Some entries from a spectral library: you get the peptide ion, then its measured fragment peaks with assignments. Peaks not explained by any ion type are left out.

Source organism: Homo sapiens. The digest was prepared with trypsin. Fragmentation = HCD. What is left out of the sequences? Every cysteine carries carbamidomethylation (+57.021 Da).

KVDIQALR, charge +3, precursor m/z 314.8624
72.082 <126> (V immonium)
84.045 <869> (Q-NH3 immonium)
84.082 <539> (K-NH3 immonium)
86.097 <999> (L/I immonium)
101.072 <290> (Q immonium)
101.108 <83> (a1)
157.134 <92> (int(AL-CO))
158.093 <120> (y1-NH3)
175.119 <551> (y1)
185.129 <45> (int(AL))
200.176 <56> (a2)
228.171 <64> (b2)
271.177 <84> (y2-NH3)
288.204 <281> (y2)
325.187 <87> (b3-H2O)
326.169 <63> (b3-NH3)
342.214 <40> (y3-NH3)
343.198 <352> (b3)
359.241 <630> (y3)
428.290 <115> (a4)
456.283 <133> (b4)
470.273 <499> (y4-NH3)
487.302 <63> (y4)
Confidence in the match: 99%

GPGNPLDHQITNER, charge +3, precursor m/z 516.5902
110.072 <298> (H immonium)
127.087 <618> (a2)
155.082 <443> (b2)
175.119 <386> (y1)
212.103 <156> (b3)
269.125 <163> (int(PGN))
326.145 <121> (b4)
449.232 <205> (y7++)
506.746 <160> (y8++)
519.253 <360> (y4)
563.290 <107> (y9++)
602.809 <134> (y10-H2O++)
603.305 <155> (y10-NH3++)
611.814 <999> (y10++)
632.338 <393> (y5)
697.346 <298> (y12++)
897.457 <206> (y7)
1012.483 <187> (y8)
Confidence in the match: 99%